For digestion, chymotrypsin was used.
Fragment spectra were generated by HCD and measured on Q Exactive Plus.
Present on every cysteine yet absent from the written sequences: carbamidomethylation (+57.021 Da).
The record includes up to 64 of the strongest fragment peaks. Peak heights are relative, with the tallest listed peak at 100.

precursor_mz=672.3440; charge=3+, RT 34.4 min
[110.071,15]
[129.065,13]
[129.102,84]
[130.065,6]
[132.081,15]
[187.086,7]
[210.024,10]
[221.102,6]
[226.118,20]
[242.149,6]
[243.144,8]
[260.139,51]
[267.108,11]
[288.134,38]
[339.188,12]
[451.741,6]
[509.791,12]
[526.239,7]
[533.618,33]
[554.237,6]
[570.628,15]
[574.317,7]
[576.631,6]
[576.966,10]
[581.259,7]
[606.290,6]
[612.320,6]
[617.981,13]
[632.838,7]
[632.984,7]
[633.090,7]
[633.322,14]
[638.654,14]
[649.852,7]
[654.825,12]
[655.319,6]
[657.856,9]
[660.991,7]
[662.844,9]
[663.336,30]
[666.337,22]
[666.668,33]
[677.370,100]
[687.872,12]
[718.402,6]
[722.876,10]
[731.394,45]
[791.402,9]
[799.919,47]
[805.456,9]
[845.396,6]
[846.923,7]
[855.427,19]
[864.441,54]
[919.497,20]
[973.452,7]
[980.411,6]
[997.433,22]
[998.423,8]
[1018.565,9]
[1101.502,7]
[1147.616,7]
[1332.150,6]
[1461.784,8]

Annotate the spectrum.
- immonium H, 110.071
- NK internal, 243.144
- a2+, 260.139
- EH internal, 267.108
- b2+, 288.134
- y5++, 339.188
- y7-NH3++, 451.741
- y8++, 509.791
- a4+, 526.239
- y13+++, 533.618
- b4+, 554.237
- y9++, 574.317
- y14+++, 576.631
- y14+++ isotope, 576.966
- y15+++, 638.654
- precursor-H2O+++, 666.337
- precursor-NH3+++, 666.668
- y5+, 677.370
- y11++, 687.872
- y12-NH3++, 722.876
- y12++, 731.394
- y13-NH3++, 791.402
- y13++, 799.919
- y6+, 805.456
- y14-H2O++, 855.427
- y14++, 864.441
- y7+, 919.497
- b8-NH3+, 980.411
- b8+, 997.433
- y8+, 1018.565
- y9+, 1147.616
- y12+, 1461.784

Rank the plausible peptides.
TWEHSNLEVNKPKNRY [high, 99%]